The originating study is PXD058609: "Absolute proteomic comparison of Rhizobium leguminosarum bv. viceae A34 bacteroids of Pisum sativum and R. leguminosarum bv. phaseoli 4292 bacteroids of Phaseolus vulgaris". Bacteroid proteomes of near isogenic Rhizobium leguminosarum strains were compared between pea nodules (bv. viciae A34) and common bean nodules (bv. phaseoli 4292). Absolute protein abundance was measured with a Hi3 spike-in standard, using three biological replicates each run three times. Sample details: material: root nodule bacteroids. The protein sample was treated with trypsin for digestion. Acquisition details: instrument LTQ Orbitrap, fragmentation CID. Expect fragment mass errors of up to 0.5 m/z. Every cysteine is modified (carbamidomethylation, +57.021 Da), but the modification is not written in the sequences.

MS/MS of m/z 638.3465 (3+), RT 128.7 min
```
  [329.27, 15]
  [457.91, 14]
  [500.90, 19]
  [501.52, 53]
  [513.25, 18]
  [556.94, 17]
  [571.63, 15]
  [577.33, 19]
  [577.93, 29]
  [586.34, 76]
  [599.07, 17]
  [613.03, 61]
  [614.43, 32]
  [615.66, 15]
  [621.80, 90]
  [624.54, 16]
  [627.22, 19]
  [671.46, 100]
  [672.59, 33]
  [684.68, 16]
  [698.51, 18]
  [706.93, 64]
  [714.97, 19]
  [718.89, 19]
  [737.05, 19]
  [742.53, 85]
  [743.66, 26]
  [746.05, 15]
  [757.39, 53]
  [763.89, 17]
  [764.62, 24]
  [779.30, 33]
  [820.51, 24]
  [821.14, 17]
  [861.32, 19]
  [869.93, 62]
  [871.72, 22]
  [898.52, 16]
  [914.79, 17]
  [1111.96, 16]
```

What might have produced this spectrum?
- ITVKGANDDQEAGINIVR [0.99]

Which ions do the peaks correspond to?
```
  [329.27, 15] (n/a)
  [457.91, 14] (b9^2+)
  [500.90, 19] (n/a)
  [501.52, 53] (y4)
  [513.25, 18] (n/a)
  [556.94, 17] (n/a)
  [571.63, 15] (n/a)
  [577.33, 19] (b11-H2O^2+)
  [577.93, 29] (n/a)
  [586.34, 76] (b11^2+)
  [599.07, 17] (n/a)
  [613.03, 61] (b12-H2O^2+)
  [614.43, 32] (y5)
  [615.66, 15] (n/a)
  [621.80, 90] (b12^2+)
  [624.54, 16] (n/a)
  [627.22, 19] (n/a)
  [671.46, 100] (y6)
  [672.59, 33] (n/a)
  [684.68, 16] (n/a)
  [698.51, 18] (n/a)
  [706.93, 64] (b14^2+)
  [714.97, 19] (n/a)
  [718.89, 19] (n/a)
  [737.05, 19] (n/a)
  [742.53, 85] (y7)
  [743.66, 26] (y7 13C)
  [746.05, 15] (n/a)
  [757.39, 53] (n/a)
  [763.89, 17] (b15^2+)
  [764.62, 24] (n/a)
  [779.30, 33] (n/a)
  [820.51, 24] (b16^2+)
  [821.14, 17] (n/a)
  [861.32, 19] (n/a)
  [869.93, 62] (b17^2+)
  [871.72, 22] (y8)
  [898.52, 16] (n/a)
  [914.79, 17] (n/a)
  [1111.96, 16] (n/a)
```

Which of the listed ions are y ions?
y4, y5, y6, y7 and y8.

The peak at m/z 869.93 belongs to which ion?
What appears at m/z 869.93 is b17^2+, namely the first 17 residues (ITVKGANDDQEAGINIV), charge 2+.